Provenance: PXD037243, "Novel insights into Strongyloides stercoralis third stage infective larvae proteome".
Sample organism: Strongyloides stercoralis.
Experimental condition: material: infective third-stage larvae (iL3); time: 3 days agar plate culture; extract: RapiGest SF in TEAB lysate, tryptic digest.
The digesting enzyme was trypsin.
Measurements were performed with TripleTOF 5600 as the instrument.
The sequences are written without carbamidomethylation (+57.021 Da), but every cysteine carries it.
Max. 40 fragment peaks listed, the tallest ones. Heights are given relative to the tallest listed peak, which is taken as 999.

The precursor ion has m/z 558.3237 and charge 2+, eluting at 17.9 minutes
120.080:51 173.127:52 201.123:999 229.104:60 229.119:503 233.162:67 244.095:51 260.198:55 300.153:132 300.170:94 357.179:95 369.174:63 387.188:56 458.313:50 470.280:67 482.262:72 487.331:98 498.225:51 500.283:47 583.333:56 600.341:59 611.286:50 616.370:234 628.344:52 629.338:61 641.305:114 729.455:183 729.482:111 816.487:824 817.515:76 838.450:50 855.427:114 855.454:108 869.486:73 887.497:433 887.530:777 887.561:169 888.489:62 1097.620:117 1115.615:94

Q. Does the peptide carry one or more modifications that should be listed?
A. No, nothing to report.

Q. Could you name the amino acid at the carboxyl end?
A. K, lysine.

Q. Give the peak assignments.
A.
- 201.123: a2
- 229.119: b2
- 244.095: internal EN
- 260.198: y2
- 357.179: internal IEN
- 369.174: b4-H2O
- 387.188: b4
- 482.262: b5-H2O
- 487.331: y4
- 616.370: y5
- 729.455: y6
- 816.487: y7
- 887.530: y8

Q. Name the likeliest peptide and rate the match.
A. DLASIENLLK
Confidence: confident, 99%

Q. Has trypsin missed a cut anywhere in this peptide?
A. The peptide contains none.

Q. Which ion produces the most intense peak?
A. m/z 201.123 is due to a2, that is, the first 2 residues (DL), charge 1+, minus CO.

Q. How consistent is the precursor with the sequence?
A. Error +8.5 ppm vs. calculated m/z 558.3190.